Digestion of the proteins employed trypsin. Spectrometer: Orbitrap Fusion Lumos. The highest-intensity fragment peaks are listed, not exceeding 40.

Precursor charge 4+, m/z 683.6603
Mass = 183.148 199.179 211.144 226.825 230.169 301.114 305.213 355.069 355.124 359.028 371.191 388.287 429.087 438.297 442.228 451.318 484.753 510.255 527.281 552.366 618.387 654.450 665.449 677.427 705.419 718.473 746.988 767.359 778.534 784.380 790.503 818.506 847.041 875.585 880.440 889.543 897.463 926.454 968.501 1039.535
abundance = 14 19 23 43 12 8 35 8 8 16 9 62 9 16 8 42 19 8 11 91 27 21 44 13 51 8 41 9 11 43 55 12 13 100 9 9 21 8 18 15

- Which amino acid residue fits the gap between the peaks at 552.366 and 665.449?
  The gap amounts to 113.083; the matching residue is leucine or isoleucine (L/I) at residue mass 113.084.

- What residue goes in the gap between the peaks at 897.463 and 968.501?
  Observed difference: 71.038. Matching residue: alanine (A). Residue mass: 71.037.

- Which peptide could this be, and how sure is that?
  1. LLDNAAADLAAISGQK[TMTpro]PLITK[TMTpro]: 99%

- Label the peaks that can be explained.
  m/z 183.148: PL-CO internal
m/z 199.179: a2
m/z 211.144: PL internal
m/z 301.114: DNA internal
m/z 305.213: tag ion
m/z 371.191: AADL internal
m/z 438.297: y5++
m/z 451.318: y1
m/z 510.255: b5-NH3
m/z 527.281: b5
m/z 552.366: y2
m/z 618.387: GQK[TMTpro] internal
m/z 654.450: y6++
m/z 665.449: y3
m/z 705.419: SGQK[TMTpro] internal
m/z 718.473: y7++
m/z 746.988: y8++
m/z 767.359: b8-NH3
m/z 778.534: y4
m/z 784.380: b8
m/z 790.503: y9++
m/z 847.041: y10++
m/z 875.585: y5
m/z 880.440: b9-NH3
m/z 897.463: b9
m/z 968.501: b10
m/z 1039.535: b11

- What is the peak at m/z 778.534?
  The signal at m/z 778.534 is annotated y4: the last 4 residues (LITK), charge 1+.

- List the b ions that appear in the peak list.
  b5, b8, b9, b10 and b11.

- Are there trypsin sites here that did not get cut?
  It has none.